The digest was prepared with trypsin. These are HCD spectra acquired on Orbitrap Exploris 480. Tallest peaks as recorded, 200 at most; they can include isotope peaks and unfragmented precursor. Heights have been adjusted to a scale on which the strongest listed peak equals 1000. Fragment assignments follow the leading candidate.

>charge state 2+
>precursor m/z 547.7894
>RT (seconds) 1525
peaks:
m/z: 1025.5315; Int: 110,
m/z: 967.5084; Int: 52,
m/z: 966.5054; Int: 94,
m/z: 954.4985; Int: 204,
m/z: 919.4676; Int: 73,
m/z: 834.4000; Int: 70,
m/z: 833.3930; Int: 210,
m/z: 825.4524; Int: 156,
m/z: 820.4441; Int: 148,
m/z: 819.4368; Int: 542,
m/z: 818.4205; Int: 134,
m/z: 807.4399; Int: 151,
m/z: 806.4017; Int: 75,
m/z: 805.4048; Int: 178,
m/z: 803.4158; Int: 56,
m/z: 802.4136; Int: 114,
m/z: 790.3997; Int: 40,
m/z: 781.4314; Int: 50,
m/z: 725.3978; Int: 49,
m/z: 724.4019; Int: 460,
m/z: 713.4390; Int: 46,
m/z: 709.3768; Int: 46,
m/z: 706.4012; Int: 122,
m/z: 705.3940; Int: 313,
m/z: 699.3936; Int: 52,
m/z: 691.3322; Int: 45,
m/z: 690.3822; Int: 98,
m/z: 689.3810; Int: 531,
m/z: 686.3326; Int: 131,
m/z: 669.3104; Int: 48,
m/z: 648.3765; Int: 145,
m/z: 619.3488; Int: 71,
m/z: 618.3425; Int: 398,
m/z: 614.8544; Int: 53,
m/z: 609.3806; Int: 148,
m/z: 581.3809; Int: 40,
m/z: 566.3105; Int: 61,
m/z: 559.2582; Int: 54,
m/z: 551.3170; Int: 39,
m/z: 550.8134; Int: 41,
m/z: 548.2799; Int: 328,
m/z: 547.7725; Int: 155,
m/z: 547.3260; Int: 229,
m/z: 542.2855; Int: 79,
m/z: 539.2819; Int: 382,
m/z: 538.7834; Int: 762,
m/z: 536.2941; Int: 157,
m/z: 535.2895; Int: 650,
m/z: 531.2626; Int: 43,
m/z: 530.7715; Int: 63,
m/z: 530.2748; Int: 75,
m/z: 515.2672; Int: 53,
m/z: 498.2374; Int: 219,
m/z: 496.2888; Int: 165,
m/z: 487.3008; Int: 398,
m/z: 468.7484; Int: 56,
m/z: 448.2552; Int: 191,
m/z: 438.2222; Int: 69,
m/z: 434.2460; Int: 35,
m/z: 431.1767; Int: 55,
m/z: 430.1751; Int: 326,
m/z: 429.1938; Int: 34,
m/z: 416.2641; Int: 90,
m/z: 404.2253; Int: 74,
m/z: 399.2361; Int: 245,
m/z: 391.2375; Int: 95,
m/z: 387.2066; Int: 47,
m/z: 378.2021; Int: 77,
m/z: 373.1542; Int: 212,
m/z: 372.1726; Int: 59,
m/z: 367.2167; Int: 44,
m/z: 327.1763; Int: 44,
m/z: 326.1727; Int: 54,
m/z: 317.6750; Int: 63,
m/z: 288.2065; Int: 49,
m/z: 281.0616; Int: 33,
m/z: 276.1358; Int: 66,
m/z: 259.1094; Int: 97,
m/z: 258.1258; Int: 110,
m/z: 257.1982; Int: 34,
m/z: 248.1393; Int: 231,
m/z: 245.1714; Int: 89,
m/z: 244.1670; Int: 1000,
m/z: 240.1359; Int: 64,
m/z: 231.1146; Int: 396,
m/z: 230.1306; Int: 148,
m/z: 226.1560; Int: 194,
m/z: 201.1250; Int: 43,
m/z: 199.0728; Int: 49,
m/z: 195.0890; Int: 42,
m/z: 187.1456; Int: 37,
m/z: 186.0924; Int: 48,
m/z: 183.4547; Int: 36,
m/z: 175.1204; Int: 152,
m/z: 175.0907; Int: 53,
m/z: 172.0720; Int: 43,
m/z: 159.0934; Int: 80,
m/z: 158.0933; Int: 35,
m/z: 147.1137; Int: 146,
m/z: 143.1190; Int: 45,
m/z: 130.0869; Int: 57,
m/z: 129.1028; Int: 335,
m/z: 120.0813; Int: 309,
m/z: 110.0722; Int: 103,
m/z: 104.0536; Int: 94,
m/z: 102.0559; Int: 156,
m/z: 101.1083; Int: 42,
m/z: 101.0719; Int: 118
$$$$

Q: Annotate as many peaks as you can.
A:
y1 +K 147.1137
y2 +P 244.1670
y3 +F 391.2375
y4 +G 448.2552
y5 +S 535.2895
y6 +L 648.3765
y7 +G 705.3940
y8 +N 819.4368
y9 +F 966.5054
b2 +QF 276.1358
y1-H2O 129.1028
y1-NH3 130.0869
y2-H2O 226.1560
y8-NH3 802.4136
b2-H2O 258.1258
b2-NH3 259.1094
b3-H2O 372.1726
b3-NH3 373.1542
b4-H2O 429.1938
b4-NH3 430.1751
b5-H2O 542.2855
b7-H2O 686.3326
b8-H2O 833.3930
a1 101.0719
a2 248.1393
prec-H2O++ 538.7834
internal-NG 172.0720
internal-LS 201.1250
immonium K 101.1083
immonium F 120.0813
y2 13C 245.1714
b4-NH3 13C 431.1767
y5 13C 536.2941
prec-H2O++ 13C 539.2819
y7 13C 706.4012
y8-NH3 13C 803.4158
y8 13C 820.4441
b8-H2O 13C 834.4000
y9 13C 967.5084

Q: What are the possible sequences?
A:
  QFNGLSGFPK, 99%
Further peaks fit a co-eluting peptide: RIEPLDTEAMAQIR/3 at m/z 548.29, with y1 175.1204, y2 288.2065, b3 399.2361, y3 416.2641, y4 487.3008, b4 496.2888, y5 618.3425, y6 689.3810, b6 724.4019, y7 818.4205, b7 825.4524, y8 919.4676, b8 954.4985, b9 1025.5315